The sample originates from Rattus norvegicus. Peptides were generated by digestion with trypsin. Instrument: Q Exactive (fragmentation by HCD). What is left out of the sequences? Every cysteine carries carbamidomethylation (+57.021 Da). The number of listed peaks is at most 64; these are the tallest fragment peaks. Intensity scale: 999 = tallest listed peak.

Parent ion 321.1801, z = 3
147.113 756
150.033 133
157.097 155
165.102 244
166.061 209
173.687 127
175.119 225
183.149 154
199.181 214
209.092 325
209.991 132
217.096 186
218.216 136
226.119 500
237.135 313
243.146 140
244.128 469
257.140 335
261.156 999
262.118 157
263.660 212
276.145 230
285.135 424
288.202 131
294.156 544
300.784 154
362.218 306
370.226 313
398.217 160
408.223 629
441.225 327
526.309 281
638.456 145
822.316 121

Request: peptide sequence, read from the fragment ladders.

The precursor's neutral mass is 960.518 Da, given m/z 321.1801 and charge 3+.

The y series goes from the C-terminus, and its starting value is water plus a proton (19.018):
y1 147.113: +128.095 = K
y2 261.156: +114.043 = N
y3 408.223: +147.067 = F
Last y ion to MH+: 553.30 = a stretch of undetermined residues

We read the b series from the N-terminus, starting from a proton (1.007):
b(n) 157.097: +156.090 = possibly R, or G + V
b(n) 294.156: +137.059 = H
b(n) 441.225: +147.069 = F

Joining the ladders at b 441.225 and y 408.223: 113.09 = L/I

Sequence with mass gaps: [156.090 Da]HFLFNK. I and L are not distinguished.

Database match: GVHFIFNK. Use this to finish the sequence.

156.090: GV, 156.090 by calculation
Peptide mass: 960.518 Da (calculated).

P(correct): 99%
Labelled peaks:
147.113	y1
157.097	b2
237.135	VH internal
243.146	y2-H2O
244.128	y2-NH3
257.140	HF-CO internal
261.156	y2
262.118	FN internal
276.145	b3-H2O
285.135	HF internal
294.156	b3
398.217	HFI internal
408.223	y3
441.225	b4